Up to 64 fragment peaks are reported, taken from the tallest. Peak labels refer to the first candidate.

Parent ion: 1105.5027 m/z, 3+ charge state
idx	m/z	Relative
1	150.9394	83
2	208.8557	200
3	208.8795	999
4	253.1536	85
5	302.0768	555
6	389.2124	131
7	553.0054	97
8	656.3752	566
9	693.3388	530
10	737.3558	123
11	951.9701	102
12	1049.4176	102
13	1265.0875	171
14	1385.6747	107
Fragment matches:
* 389.2124 = y4
* 656.3752 = y7
* 693.3388 = y13 2+
* 1385.6747 = y13
Proposed peptides: {"AAIDGC(cam)DGVFHTASPVTDDPEQM(ox)VEPAVNGAK": "low"}

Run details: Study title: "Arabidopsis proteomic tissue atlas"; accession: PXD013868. The sample was obtained from Arabidopsis thaliana. Sample details: strain: Columbia-0; genotype: wild type. Proteins were cut into peptides with trypsin. Instrument: Q Exactive HF (fragmentation by HCD).